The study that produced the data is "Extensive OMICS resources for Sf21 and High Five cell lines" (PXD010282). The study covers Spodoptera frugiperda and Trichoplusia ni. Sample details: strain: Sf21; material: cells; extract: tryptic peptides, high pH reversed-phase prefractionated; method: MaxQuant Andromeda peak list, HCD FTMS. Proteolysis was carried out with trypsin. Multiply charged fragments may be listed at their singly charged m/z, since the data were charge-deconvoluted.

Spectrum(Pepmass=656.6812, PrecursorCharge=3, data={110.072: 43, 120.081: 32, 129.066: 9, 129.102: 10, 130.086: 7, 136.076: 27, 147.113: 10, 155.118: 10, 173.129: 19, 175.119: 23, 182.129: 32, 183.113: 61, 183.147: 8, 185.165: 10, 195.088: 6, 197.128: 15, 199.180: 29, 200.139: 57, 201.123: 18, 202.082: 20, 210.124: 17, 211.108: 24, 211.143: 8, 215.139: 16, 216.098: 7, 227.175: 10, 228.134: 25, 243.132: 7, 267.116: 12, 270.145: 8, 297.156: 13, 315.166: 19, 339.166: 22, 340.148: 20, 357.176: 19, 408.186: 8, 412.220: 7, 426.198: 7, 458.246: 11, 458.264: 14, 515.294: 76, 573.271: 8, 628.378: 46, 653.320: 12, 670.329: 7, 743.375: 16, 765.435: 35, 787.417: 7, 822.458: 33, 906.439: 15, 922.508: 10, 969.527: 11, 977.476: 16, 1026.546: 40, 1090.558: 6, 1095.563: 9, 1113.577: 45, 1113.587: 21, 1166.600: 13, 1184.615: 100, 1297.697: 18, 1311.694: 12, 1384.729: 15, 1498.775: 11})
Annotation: [(175.119, "y1"), (515.294, "y5"), (628.378, "y6"), (765.435, "y7"), (822.458, "y8"), (969.527, "y9"), (1026.546, "y10"), (1113.577, "y11"), (1184.615, "y12"), (1297.697, "y13"), (1384.729, "y14"), (1498.775, "y15"), (228.134, "b2"), (357.176, "b3"), (1095.563, "y11-18"), (1166.600, "y12-18"), (210.124, "b2-18"), (211.108, "b2-17"), (339.166, "b3-18"), (340.148, "b3-17"), (653.320, "b6-18"), (200.139, "a2"), (173.129, "internal SI-28"), (183.113, "internal SI-18"), (195.088, "internal GH"), (197.128, "internal PV"), (201.123, "internal SI"), (202.082, "internal NS"), (215.139, "internal EI-28"), (216.098, "internal ASG"), (243.132, "internal EI"), (297.156, "internal INS-18"), (315.166, "internal INS"), (110.072, "H immonium"), (120.081, "F immonium")]
Ranking:
  QVEINSIASGFGHLGPVSR - high
Modifications: none
Formula: C86H138N26O27
Monoisotopic mass: 1967.0225 Da
Precursor error: -0.4 ppm
Bonds covered: 14 of 18
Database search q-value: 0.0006
Observed mass: 1967.022 Da
Stretches of unproven order: Q1-V2, G15-S18